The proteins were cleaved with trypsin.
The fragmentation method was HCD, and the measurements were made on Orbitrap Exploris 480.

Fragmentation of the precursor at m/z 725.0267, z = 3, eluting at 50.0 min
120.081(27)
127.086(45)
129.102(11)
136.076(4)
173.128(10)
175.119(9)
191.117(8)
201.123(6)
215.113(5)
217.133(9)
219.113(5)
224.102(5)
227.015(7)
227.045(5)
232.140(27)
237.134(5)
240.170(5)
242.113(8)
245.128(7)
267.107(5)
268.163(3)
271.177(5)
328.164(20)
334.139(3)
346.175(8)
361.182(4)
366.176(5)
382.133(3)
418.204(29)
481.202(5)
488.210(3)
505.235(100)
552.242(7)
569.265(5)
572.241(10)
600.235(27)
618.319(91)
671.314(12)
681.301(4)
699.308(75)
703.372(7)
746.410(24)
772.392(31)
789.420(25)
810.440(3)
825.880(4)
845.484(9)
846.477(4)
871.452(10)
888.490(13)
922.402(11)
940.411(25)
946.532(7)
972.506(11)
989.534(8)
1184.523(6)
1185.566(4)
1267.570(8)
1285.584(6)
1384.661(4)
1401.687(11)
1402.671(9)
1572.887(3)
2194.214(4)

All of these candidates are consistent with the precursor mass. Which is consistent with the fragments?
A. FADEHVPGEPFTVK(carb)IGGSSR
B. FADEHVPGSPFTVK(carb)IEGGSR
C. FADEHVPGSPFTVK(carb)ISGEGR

It is C, FADEHVPGSPFTVK(carb)ISGEGR.

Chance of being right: 90%
Peak labels: 175.119 = y1+, 232.140 = y2+, 361.182 = y3+, 418.204 = y4+, 505.235 = y5+, 618.319 = y6+, 789.420 = y7+, 888.490 = y8+, 989.534 = y9+, 219.113 = b2+, 334.139 = b3+, 600.235 = b5+, 699.308 = b6+, 940.411 = b9+, 1285.584 = b12+, 1384.661 = b13+, 215.113 = y2-NH3+, 488.210 = y5-NH3+, 772.392 = y7-NH3+, 972.506 = y9-NH3+, 681.301 = b6-H2O+, 922.402 = b9-H2O+, 1267.570 = b12-H2O+, 191.117 = a2+, 572.241 = a5+, 671.314 = a6+, 173.128 = TV-CO internal, 201.123 = TV internal, 217.133 = PF-CO internal, 224.102 = PGS-H2O internal, 237.134 = HV internal, 242.113 = PGS internal, 245.128 = PF internal, 267.107 = EH internal, 271.177 = VK(carb) internal, 328.164 = PFT-H2O internal, 346.175 = PFT internal, 366.176 = EHV internal, 382.133 = DEH internal, 481.202 = DEHV internal, 120.081 = F immonium